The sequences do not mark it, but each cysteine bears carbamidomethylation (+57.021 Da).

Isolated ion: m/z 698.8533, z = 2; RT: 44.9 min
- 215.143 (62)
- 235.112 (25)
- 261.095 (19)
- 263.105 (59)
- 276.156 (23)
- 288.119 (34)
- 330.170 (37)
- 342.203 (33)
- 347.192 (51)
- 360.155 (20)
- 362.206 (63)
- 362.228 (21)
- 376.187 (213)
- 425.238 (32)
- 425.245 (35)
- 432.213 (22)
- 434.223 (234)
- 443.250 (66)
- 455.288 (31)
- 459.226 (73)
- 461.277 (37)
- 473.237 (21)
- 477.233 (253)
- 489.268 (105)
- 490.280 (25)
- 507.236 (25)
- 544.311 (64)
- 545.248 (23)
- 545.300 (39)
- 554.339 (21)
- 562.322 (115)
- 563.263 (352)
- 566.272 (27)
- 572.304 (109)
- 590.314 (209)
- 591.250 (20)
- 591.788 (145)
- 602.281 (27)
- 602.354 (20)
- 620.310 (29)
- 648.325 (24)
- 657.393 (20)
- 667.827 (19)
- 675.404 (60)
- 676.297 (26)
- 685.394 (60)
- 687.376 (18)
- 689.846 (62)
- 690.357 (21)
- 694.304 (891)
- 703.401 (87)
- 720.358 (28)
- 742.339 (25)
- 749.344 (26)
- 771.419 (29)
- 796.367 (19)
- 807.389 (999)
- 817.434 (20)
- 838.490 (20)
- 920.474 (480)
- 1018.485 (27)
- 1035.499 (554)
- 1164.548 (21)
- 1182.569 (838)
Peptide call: TLFDLLMESAEK [firm, 99%]
Modified residues: none | Calculated mass: 1395.6956 Da | Mass error: -2.5 ppm | Intensity explained: 85% | Bonds covered: 10 of 11 | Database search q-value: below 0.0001 | Measured neutral mass: 1395.692 Da | Residues whose order the peaks leave open: E11-K12
Identified fragments:
- 215.143 (62) "unknown"
- 235.112 (25) "unknown"
- 261.095 (19) "unknown"
- 263.105 (59) "unknown"
- 276.156 (23) "y2"
- 288.119 (34) "int. ESA"
- 330.170 (37) "unknown"
- 342.203 (33) "int. DLL"
- 347.192 (51) "y3"
- 360.155 (20) "unknown"
- 362.206 (63) "b3"
- 362.228 (21) "unknown"
- 376.187 (213) "int. LFD"
- 425.238 (32) "unknown"
- 425.245 (35) "unknown"
- 432.213 (22) "unknown"
- 434.223 (234) "y4"
- 443.250 (66) "unknown"
- 455.288 (31) "unknown"
- 459.226 (73) "b4-H2O"
- 461.277 (37) "unknown"
- 473.237 (21) "unknown"
- 477.233 (253) "b4"
- 489.268 (105) "int. LFDL"
- 490.280 (25) "unknown"
- 507.236 (25) "unknown"
- 544.311 (64) "unknown"
- 545.248 (23) "unknown"
- 545.300 (39) "unknown"
- 554.339 (21) "unknown"
- 562.322 (115) "a5"
- 563.263 (352) "y5"
- 566.272 (27) "unknown"
- 572.304 (109) "b5-H2O"
- 590.314 (209) "b5"
- 591.250 (20) "unknown"
- 591.788 (145) "y10++"
- 602.281 (27) "unknown"
- 602.354 (20) "unknown"
- 620.310 (29) "unknown"
- 648.325 (24) "y11++"
- 657.393 (20) "unknown"
- 667.827 (19) "unknown"
- 675.404 (60) "a6"
- 676.297 (26) "y6-H2O"
- 685.394 (60) "b6-H2O"
- 687.376 (18) "unknown"
- 689.846 (62) "prec-H2O++"
- 690.357 (21) "unknown"
- 694.304 (891) "y6"
- 703.401 (87) "b6"
- 720.358 (28) "unknown"
- 742.339 (25) "unknown"
- 749.344 (26) "unknown"
- 771.419 (29) "unknown"
- 796.367 (19) "unknown"
- 807.389 (999) "y7"
- 817.434 (20) "unknown"
- 838.490 (20) "unknown"
- 920.474 (480) "y8"
- 1018.485 (27) "unknown"
- 1035.499 (554) "y9"
- 1164.548 (21) "y10-H2O"
- 1182.569 (838) "y10"

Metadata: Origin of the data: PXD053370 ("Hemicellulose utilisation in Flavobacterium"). Origin (species): Flavobacterium sp. F52. Sample conditions: strain: DSM2064 (UW101); material: whole cells; medium: minimal A medium with xyloglucan. Peptides were produced with trypsin as the protease. For these measurements the instrument was Orbitrap Fusion.